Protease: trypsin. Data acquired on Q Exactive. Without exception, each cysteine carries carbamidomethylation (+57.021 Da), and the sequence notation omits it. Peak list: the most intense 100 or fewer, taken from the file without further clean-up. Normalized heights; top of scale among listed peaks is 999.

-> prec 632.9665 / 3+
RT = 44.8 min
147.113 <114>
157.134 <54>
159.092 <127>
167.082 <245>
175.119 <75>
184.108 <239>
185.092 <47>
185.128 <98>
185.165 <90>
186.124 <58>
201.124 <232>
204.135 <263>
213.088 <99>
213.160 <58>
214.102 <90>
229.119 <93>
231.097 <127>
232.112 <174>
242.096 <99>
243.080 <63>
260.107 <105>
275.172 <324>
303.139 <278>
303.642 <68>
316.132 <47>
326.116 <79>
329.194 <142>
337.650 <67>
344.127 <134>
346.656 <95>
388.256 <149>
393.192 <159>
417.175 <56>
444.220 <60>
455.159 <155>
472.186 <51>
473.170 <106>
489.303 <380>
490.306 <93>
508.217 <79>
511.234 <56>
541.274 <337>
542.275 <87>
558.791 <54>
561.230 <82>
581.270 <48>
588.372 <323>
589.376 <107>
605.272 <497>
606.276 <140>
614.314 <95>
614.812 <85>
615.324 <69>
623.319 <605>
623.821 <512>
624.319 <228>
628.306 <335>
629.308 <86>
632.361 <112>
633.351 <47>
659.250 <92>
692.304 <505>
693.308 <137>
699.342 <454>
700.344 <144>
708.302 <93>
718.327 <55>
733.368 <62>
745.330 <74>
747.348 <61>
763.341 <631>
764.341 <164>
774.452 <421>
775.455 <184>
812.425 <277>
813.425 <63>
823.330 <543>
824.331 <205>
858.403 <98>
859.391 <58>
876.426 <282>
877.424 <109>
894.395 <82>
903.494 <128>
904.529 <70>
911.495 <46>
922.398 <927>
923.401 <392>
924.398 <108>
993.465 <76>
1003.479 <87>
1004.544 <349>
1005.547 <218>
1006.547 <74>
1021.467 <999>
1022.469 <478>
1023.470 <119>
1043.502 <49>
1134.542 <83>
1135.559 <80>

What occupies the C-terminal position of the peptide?
Arginine, R.

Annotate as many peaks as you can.
y1+ (175.119) | y3+ (393.192) | y4+ (508.217) | y5+ (605.272) | y5++ (303.139) | y6+ (692.304) | y6++ (346.656) | y7+ (763.341) | y8+ (876.426) | b2+ (186.124) | b5+ (561.230) | b6+ (708.302) | b7+ (823.330) | b8+ (922.398) | b9+ (1021.467) | b9++ (511.234) | b10+ (1134.542) | y3-CH4SO+ (329.194) | y4-CH4SO+ (444.220) | y5-CH4SO+ (541.274) | y6-CH4SO+ (628.306) | y6-H2O++ (337.650) | y7-CH4SO+ (699.342) | y7-H2O+ (745.330) | y8-CH4SO+ (812.425) | y8-NH3+ (859.391) | y9-CH4SO+ (911.495) | a8+ (894.395) | a9+ (993.465) | y5++ M+1 (303.642) | y5+ M+1 (606.276) | y6+ M+1 (693.308) | y7-CH4SO+ M+1 (700.344) | y7+ M+1 (764.341) | y8-CH4SO+ M+1 (813.425) | b7+ M+1 (824.331) | y8+ M+1 (877.424) | b8+ M+1 (923.401) | b8+ M+2 (924.398) | b9+ M+1 (1022.469) | b9+ M+2 (1023.470) | b10+ M+1 (1135.559)

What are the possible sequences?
{"KGEMDFDVVIASPDAM(+15.99)R": "very high"}
Likely co-fragmented peptide: KHFESTPDTMEIIATIHGEGYR, 4+, precursor 633.81. Ions: b4+ (542.275) | y5+ (581.270) | b5+ (629.308) | y6+ (718.327)